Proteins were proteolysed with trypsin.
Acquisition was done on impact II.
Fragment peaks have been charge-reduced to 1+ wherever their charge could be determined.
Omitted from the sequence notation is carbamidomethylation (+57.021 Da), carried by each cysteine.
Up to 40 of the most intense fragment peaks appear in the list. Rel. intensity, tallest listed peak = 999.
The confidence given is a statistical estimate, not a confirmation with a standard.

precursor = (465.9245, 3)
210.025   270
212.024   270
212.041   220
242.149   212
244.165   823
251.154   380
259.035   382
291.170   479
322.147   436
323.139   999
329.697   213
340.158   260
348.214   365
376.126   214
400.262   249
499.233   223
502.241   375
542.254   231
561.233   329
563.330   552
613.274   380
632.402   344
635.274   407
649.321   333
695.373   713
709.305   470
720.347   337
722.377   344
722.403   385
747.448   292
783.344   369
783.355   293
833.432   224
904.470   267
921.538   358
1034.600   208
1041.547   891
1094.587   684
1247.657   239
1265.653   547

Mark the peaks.
m/z 291.170: y3 +SGK
m/z 649.321: y7
m/z 720.347: y8 +A
m/z 833.432: y9 +I
m/z 904.470: y10 +A
m/z 1041.547: y11 +H
m/z 242.149: b2 +LQ
m/z 563.330: b5 +IHA
m/z 747.448: b7 +IA
m/z 1265.653: y13-17

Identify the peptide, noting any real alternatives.
LQIHAIAAETGSGK
Estimated confidence: 99%
Competing matches: none in contention

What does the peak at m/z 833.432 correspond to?
For m/z 833.432, the assignment is y9: the last 9 residues (IAAETGSGK), charge 1+.

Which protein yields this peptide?
ATP-dependent RNA helicase MRH4, mitochondrial (MRH4, P53166), residues 157 to 170.